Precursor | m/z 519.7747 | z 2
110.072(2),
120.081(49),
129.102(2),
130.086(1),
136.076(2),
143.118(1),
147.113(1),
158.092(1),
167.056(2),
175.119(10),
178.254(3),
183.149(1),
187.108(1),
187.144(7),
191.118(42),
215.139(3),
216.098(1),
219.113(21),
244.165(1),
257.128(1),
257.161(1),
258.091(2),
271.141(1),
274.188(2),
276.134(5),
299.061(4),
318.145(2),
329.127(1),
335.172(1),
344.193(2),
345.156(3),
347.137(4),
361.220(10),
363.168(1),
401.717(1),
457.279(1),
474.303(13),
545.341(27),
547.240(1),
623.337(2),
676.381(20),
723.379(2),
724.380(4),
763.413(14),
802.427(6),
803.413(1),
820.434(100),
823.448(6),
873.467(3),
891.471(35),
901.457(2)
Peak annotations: 175.12 [y1+] | 274.19 [y2+] | 361.22 [y3+] | 474.30 [y4+] | 545.34 [y5+] | 676.38 [y6+] | 763.41 [y7+] | 820.43 [y8+] | 891.47 [y9+] | 219.11 [b2+] | 276.13 [b3+] | 363.17 [b4+] | 158.09 [y1-NH3+] | 257.16 [y2-NH3+] | 344.19 [y3-NH3+] | 457.28 [y4-NH3+] | 802.43 [y8-H2O+] | 803.41 [y8-NH3+] | 401.72 [y8-H2O++] | 873.47 [y9-H2O+] | 345.16 [b4-H2O+] | 191.12 [a2+] | 335.17 [a4+] | 187.11 [SV internal] | 216.10 [AGS internal] | 347.14 [AGSM internal] | 120.08 [immonium F]
Candidate: FAGSMAISVR - 99%
Chemical formula: C45H75N13O13S
Bond coverage: 9 of 9
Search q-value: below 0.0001
Measured neutral mass: 1037.535 Da
Order taken from the database: none

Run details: Sample origin: Moorella thermoacetica ATCC 39073. The protease here was trypsin. Instrument: Orbitrap Fusion Lumos (fragmentation by HCD).